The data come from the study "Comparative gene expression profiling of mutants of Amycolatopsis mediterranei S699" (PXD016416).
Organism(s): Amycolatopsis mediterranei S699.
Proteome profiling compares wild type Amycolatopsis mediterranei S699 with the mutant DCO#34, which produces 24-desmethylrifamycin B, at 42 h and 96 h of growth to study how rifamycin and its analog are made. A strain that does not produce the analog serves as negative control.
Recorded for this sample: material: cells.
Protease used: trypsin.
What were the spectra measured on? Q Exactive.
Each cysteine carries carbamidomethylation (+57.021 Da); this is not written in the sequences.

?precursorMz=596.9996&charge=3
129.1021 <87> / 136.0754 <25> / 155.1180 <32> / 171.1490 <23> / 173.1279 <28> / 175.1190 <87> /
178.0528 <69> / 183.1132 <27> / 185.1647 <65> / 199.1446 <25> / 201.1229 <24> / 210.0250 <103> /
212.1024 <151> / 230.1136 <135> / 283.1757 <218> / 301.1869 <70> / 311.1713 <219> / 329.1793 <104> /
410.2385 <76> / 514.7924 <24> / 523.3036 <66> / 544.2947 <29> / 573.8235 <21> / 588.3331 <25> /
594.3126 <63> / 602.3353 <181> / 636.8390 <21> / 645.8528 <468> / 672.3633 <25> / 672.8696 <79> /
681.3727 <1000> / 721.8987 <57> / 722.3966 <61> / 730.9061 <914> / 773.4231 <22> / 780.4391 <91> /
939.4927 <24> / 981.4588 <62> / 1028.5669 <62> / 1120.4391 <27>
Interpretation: AGTVVASGTPVVRPHGQR
ID confidence: 99%
Other candidates: none close
Modified residues: none
Explained intensity: 84%
Backbone bonds with an ion: 9 of 17
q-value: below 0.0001
Protein match: fumarylacetoacetase (RAM_15120, A0A9R0NVR5)
Position in protein: 156-173
Fragment annotation: 681.3727 y13(2+) | 730.9061 y14(2+) | 645.8528 y12(2+) | 311.1713 b4-H2O | 602.3353 y11(2+) | 212.1024 b3-H2O | 230.1136 b3 | 329.1793 b4 | 780.4391 y15(2+) | 175.1190 y1 | 672.8696 y13-NH3(2+) | 410.2385 b5-H2O | 301.1869 a4 | 523.3036 y9(2+) | 594.3126 y5 | 1028.5669 y9-NH3 | 722.3966 y14-NH3(2+) | 721.8987 y14-H2O(2+) | 173.1279 internal TV-CO | 183.1132 internal TV-H2O | 199.1446 internal VV | 672.3633 y13-H2O(2+) | 201.1229 internal TV | 514.7924 y9-NH3(2+) | 171.1490 internal VV-CO | 573.8235 y10(2+) | 636.8390 y12-H2O(2+)